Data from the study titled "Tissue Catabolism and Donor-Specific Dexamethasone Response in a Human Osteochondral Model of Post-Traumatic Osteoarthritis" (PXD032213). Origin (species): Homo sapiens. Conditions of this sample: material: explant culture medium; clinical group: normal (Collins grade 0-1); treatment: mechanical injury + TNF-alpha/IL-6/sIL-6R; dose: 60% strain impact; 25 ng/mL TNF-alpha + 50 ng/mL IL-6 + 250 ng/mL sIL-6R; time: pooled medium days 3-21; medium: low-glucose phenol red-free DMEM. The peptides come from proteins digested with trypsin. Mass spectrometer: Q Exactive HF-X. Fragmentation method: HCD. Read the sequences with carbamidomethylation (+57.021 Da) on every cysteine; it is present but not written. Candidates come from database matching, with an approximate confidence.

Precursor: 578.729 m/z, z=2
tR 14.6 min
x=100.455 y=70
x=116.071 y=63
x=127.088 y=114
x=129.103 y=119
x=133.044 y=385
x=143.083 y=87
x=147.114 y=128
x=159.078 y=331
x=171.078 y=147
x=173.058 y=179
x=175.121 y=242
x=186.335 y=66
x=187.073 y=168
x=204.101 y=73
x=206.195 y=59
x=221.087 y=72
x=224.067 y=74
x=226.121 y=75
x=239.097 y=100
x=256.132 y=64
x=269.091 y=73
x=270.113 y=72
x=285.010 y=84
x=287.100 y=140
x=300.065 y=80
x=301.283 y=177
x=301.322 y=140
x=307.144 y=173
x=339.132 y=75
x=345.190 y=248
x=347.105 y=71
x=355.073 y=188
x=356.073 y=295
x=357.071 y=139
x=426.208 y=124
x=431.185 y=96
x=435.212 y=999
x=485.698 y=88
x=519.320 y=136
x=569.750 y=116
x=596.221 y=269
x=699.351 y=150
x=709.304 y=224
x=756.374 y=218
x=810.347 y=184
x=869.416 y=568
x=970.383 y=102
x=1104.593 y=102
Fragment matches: 129.103 (y1-H2O); 133.044 (immonium C(cam)); 147.114 (y1); 159.078 (a2); 187.073 (b2); 307.144 (y2); 347.105 (b3); 485.698 (y7²⁺); 596.221 (y4); 709.304 (y5); 810.347 (y6); 970.383 (y7)
Match: DACTICECK
Reliability: 99%
Modifications: only the fixed ones
Elemental formula: C43H73N13O18S3
Protein: Peroxidasin homolog (PXDN, Q92626)
Protein positions: 1432-1440
Taxon: Homo sapiens